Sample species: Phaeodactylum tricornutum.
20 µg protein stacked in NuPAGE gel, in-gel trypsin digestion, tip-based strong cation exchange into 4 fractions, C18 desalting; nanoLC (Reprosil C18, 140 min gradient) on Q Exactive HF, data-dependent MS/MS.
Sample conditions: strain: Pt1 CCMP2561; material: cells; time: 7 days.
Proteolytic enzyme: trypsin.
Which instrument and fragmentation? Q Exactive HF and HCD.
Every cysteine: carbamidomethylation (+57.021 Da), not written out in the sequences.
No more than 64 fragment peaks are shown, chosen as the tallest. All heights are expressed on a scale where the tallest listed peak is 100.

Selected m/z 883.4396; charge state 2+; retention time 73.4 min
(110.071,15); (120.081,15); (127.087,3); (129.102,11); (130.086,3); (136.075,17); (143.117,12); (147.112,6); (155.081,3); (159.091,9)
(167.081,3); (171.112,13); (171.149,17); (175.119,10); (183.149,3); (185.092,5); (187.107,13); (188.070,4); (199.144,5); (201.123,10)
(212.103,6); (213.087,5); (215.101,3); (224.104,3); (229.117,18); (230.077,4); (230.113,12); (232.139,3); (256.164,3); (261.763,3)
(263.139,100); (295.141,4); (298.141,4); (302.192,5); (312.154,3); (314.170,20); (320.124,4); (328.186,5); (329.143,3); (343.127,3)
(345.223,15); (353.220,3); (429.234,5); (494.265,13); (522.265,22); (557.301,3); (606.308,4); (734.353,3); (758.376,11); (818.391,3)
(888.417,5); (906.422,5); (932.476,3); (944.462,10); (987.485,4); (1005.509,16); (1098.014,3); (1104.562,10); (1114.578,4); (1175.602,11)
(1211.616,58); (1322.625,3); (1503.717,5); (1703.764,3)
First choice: AALEHPDATVVAVNDPF
Certainty: very strong, 99%
Next best: none found
Mods: none
Measured neutral mass: 1764.865 Da
Order not shown by the fragments: A1-L3, E4-H5, P6-D7, A8-T9, V13-D15, P16-F17
Assignments:
(110.071,15) (immonium H); (120.081,15) (immonium F); (127.087,3) (unknown); (129.102,11) (unknown); (130.086,3) (unknown); (136.075,17) (unknown); (143.117,12) (unknown); (147.112,6) (unknown); (155.081,3) (unknown); (159.091,9) (unknown)
(167.081,3) (unknown); (171.112,13) (unknown); (171.149,17) (unknown); (175.119,10) (unknown); (183.149,3) (unknown); (185.092,5) (unknown); (187.107,13) (unknown); (188.070,4) (unknown); (199.144,5) (unknown); (201.123,10) (unknown)
(212.103,6) (unknown); (213.087,5) (unknown); (215.101,3) (unknown); (224.104,3) (unknown); (229.117,18) (unknown); (230.077,4) (unknown); (230.113,12) (unknown); (232.139,3) (unknown); (256.164,3) (b3); (261.763,3) (unknown)
(263.139,100) (y2); (295.141,4) (unknown); (298.141,4) (unknown); (302.192,5) (unknown); (312.154,3) (unknown); (314.170,20) (ALE internal); (320.124,4) (unknown); (328.186,5) (unknown); (329.143,3) (VND internal); (343.127,3) (unknown)
(345.223,15) (unknown); (353.220,3) (unknown); (429.234,5) (unknown); (494.265,13) (unknown); (522.265,22) (b5); (557.301,3) (unknown); (606.308,4) (unknown); (734.353,3) (b7); (758.376,11) (unknown); (818.391,3) (unknown)
(888.417,5) (b9-18); (906.422,5) (b9); (932.476,3) (unknown); (944.462,10) (y9-17); (987.485,4) (b10-18); (1005.509,16) (b10); (1098.014,3) (unknown); (1104.562,10) (b11); (1114.578,4) (unknown); (1175.602,11) (b12)
(1211.616,58) (unknown); (1322.625,3) (unknown); (1503.717,5) (b15); (1703.764,3) (unknown)